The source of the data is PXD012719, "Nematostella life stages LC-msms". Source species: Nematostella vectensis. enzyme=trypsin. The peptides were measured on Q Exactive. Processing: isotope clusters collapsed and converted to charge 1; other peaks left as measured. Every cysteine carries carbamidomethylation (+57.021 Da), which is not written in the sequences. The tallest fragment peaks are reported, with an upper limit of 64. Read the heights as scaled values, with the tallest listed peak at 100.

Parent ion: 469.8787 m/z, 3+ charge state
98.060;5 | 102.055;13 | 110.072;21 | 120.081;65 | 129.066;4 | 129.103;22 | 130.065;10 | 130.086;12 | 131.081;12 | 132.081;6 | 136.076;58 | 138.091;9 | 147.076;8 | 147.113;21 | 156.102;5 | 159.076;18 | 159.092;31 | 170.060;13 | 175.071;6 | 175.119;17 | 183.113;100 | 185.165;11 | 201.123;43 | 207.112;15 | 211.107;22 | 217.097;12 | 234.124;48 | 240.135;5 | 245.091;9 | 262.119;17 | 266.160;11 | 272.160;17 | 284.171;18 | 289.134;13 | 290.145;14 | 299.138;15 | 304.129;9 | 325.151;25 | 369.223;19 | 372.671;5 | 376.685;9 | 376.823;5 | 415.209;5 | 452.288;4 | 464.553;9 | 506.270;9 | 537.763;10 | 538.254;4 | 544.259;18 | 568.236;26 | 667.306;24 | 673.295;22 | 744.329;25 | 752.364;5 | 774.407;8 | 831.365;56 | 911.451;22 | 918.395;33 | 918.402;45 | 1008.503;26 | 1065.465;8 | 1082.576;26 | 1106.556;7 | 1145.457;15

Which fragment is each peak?
a1: 102.055
H immonium: 110.072
F immonium: 120.081
y1-H2O: 129.103
y1-NH3: 130.086
y1: 147.113
a2: 201.123
b2-H2O: 211.107
y2-H2O: 266.160
y2: 284.171
b3-H2O: 325.151
y6 2+: 372.671
y3: 415.209
y4: 544.259
y5: 673.295
y6: 744.329
y7: 831.365
y8: 918.395
y9: 1065.465

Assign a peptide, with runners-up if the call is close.
1) EVNFSSAEEMHK (prob. 0.99)

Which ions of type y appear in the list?
y1, y2, y3, y4, y5, y6, y7, y8 and y9.

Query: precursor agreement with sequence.
We calculate m/z 469.8785, so the error is +0.5 ppm.